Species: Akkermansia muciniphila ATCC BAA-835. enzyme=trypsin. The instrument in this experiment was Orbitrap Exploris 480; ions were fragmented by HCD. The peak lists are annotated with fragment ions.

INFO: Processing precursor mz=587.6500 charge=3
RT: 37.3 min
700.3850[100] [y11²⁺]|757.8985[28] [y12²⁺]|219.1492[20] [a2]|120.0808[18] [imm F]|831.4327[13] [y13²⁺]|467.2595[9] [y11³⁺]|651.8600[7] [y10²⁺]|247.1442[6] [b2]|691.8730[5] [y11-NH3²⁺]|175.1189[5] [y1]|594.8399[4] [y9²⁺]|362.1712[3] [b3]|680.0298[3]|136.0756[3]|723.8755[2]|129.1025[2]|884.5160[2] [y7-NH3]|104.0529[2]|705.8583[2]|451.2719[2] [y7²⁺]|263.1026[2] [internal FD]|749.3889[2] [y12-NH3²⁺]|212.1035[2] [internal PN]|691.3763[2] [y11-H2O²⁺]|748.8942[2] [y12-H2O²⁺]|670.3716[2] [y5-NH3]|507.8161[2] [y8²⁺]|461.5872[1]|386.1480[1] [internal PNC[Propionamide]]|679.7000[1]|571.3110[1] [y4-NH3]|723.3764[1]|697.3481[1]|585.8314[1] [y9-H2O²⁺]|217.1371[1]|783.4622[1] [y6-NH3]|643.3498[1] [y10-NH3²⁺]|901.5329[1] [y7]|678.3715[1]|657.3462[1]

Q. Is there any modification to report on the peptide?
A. Yes, the following: propionamide on C6.

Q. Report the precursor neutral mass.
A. 1759.928 Da, where the mass equals 3 times (m/z − 1.00728).

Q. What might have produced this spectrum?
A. VFDPNC[Propionamide]LTIVWARR (fairly confident)